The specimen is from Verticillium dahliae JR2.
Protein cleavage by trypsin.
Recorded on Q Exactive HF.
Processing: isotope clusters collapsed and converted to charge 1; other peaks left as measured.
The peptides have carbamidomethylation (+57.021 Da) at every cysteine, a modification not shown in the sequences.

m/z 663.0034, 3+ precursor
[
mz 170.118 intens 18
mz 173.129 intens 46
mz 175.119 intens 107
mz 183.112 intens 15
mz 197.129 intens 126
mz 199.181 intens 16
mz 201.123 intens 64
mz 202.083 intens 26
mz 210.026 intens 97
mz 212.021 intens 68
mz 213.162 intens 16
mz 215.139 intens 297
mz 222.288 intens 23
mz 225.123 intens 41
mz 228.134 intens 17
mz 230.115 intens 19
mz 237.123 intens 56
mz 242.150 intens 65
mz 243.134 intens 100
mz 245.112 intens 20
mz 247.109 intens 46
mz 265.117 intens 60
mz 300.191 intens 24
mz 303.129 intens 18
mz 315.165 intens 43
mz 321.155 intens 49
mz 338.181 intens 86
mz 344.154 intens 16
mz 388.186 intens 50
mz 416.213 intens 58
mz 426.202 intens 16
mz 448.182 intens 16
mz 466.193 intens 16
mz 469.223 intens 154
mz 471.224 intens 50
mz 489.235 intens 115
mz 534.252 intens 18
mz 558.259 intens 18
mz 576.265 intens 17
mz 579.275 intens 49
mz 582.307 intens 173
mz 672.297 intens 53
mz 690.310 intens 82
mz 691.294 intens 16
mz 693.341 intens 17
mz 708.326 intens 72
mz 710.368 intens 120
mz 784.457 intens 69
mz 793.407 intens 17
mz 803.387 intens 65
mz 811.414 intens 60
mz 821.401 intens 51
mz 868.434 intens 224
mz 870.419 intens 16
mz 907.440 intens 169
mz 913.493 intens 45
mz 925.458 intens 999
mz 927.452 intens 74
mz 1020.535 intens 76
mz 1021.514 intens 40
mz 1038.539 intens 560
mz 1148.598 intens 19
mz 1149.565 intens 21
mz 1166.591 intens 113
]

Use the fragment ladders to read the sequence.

Precursor (3+) at m/z 663.0034: neutral mass 1985.988 Da.

For the y series, read from the C-terminus and start from water plus a proton (19.018):
y1 175.119: +156.101 = R
y2 338.181: +163.062 = Y
y3 469.223: +131.042 = M
y4 582.307: +113.084 = L/I
y5 710.368: +128.061 = Q
y6 811.414: +101.046 = T
y7 868.434: +57.020 = G
y8 925.458: +57.024 = G
y9 1038.539: +113.081 = L/I
y10 1166.591: +128.052 = Q
Interval from the last y ion to the full peptide (MH+): 820.40 = residues left unassigned

The b series is read from the N-terminus and starts from a proton (1.007):
b2 243.134: +242.127 = a gap that fits E + L/I, or K + N (order open)
b ion 708.326: +465.192 = residues left unassigned
b ion 821.401: +113.075 = L/I

From these steps alone: [242.127 Da][465.192 Da]LQLGGTQLMYR. Each L may be isoleucine.

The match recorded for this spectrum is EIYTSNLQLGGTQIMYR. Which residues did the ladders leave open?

EI accounts for the 242.127 gap (calc. 242.127).
YTSN accounts for the 465.192 gap (calc. 465.186).
The whole peptide comes to 1985.988 Da, against 1985.988 measured.

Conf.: firm
Marked peaks:
175.12  y1
202.08  int. SN
215.14  a2
225.12  b2-H2O
228.13  int. NL
230.12  int. TQ
237.12  int. YT-CO
242.15  int. LQ
243.13  b2
247.11  int. YT-H2O
265.12  int. YT
303.13  int. TSN
315.17  int. SNL
321.16  y2-NH3
338.18  y2
344.15  int. GGTQ
388.19  b3-H2O
416.21  int. TSNL
466.19  int. YTSN
469.22  y3
489.24  b4-H2O
576.27  b5-H2O
582.31  y4
690.31  b6-H2O
691.29  b6-NH3
693.34  y5-NH3
708.33  b6
710.37  y5
793.41  y6-H2O
803.39  b7-H2O
811.41  y6
821.40  b7
868.43  y7
907.44  y8-H2O
925.46  y8
1020.54  y9-H2O
1021.51  y9-NH3
1038.54  y9
1148.60  y10-H2O
1149.57  y10-NH3
1166.59  y10